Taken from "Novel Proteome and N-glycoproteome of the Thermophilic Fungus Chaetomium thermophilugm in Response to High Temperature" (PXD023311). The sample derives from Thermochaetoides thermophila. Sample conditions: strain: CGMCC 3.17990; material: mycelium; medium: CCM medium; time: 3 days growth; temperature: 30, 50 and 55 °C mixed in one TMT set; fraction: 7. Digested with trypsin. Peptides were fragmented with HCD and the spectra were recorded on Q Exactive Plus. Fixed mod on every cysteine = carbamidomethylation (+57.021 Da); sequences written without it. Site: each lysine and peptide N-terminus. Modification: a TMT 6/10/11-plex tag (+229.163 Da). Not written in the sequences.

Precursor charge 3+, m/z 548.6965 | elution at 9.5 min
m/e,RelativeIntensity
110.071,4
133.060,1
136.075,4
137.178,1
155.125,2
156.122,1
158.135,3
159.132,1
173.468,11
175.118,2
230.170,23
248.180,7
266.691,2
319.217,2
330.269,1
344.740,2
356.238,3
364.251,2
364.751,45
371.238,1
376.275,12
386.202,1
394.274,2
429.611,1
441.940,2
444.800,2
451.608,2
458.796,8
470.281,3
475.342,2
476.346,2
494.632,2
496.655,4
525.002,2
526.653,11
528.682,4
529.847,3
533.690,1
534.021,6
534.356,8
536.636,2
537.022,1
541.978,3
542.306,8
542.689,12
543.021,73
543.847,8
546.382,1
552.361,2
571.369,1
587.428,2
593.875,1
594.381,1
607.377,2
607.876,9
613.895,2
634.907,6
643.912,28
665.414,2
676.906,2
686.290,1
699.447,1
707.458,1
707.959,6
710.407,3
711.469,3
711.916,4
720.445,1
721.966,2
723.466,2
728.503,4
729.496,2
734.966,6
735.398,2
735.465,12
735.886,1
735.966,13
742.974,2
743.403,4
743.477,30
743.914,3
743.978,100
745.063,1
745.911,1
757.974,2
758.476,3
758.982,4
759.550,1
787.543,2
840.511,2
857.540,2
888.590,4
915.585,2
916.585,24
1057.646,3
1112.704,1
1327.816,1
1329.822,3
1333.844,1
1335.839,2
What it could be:
1) KTVEPVRK (confidence 98%)
Theoretical neutral mass: 1643.0703 Da
Precursor mass error: -1.6 ppm
Explained intensity: 38%
Source protein: Iron-sulfur cluster biogenesis chaperone, mitochondrial (CTHT_0033740, G0S5V3)
Location: 349-356
Protein's organism: Chaetomium thermophilum
Precursor neutral mass: 1643.068 Da
Ion assignments: tag ion 230.170; y2++ 266.691; b2++ 344.740; y4-NH3++ 356.238; y4++ 364.751; y1 376.275; b3++ 394.274; b4++ 458.796; precursor-H2O+++ 542.689; precursor-NH3+++ 543.021; b1 587.428; b7++ 634.907; y4-NH3 711.469; y4 728.503; a3 759.550; b3 787.543; y5-NH3 840.511; y5 857.540; a4 888.590; b4 916.585; y7 1057.646; b6 1112.704